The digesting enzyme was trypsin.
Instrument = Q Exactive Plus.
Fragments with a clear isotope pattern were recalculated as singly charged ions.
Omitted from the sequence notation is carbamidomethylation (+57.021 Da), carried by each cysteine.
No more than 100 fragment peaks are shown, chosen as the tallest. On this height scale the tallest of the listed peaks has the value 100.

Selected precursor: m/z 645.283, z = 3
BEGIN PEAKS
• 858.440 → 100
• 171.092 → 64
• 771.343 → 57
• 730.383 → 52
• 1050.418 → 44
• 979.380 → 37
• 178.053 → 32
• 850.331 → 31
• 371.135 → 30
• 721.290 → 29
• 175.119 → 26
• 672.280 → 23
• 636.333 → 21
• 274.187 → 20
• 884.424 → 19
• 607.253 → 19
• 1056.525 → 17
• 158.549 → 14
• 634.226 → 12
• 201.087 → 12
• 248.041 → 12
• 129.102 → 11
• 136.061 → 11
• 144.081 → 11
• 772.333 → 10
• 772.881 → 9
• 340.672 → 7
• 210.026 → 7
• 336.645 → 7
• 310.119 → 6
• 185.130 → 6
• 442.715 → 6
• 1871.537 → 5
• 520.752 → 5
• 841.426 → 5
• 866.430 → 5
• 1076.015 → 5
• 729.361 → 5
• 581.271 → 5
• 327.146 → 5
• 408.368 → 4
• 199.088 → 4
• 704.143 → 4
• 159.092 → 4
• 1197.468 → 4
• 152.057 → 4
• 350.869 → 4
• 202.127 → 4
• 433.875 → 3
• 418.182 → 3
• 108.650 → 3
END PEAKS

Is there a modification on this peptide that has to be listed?
No, nothing to report.

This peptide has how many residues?
The peptide has 17 residues.

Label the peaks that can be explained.
y1 +R 175.119
y5 607.253
y6 +N 721.290
y7 +E 850.331
y8 +E 979.380
y9 +A 1050.418
b6 672.280
b6(2+) 336.645
b7 +V 771.343
b8 +I 884.424
b8(2+) 442.715
y3-NH3 418.182
b8-H2O 866.430

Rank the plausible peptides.
HSLSSCVIAEENGDMER - 99%

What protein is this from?
Metalloprotease PmbA (pmbA, P0AFK1), residues 187 to 203.

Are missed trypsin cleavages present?
Zero missed sites.

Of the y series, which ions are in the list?
y1, y5, y6, y7, y8 and y9.

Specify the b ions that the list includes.
b6, b7 and b8.